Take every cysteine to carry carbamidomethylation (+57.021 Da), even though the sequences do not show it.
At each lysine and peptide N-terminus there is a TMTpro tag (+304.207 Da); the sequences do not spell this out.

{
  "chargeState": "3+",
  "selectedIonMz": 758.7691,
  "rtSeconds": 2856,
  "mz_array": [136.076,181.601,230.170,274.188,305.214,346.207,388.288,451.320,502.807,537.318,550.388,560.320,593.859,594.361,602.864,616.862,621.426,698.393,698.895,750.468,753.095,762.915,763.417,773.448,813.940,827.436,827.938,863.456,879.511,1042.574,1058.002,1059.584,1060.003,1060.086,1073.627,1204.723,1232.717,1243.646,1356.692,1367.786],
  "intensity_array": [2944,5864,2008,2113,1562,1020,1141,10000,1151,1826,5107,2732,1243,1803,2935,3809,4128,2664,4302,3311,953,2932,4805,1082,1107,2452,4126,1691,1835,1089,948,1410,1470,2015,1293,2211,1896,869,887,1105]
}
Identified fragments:
ion	m/z
immonium Y	136.076
intact tag	305.214
b3 2+	346.207
y1	451.320
b6 2+	502.807
y2	550.388
b7 2+	560.320
b8 2+	616.862
y3	621.426
b9 2+	698.393
b9 2+ isotope	698.895
y4	750.468
precursor-NH3 3+	753.095
b10 2+	762.915
b10 2+ isotope	763.417
b4-NH3	773.448
b11 2+	827.436
b11 2+ isotope	827.938
y5	879.511
y6	1042.574
a8	1204.723
b8	1232.717
Putative IDs:
1. RTEVLTS(+27.99)LYEEAVK (confidence 85%)
PTMs: formylation on S7
Formula: C89[13C]14H170N20[15N]4O32
Theoretical neutral mass: 2273.2764 Da
Observed mass: 2273.285 Da
Stretches of unproven order: R1-E3, V4-T6

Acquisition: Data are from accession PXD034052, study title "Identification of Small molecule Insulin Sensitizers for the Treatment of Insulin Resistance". Organism: Mus musculus. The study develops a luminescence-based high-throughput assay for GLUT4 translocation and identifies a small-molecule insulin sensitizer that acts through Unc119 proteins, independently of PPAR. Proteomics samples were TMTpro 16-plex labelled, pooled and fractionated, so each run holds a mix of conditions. Sample conditions: multiplex: pooled TMTpro-16plex channels of mixed experimental conditions. Digestion enzyme: trypsin. Note that the data were acquired on Orbitrap Eclipse with HCD fragmentation.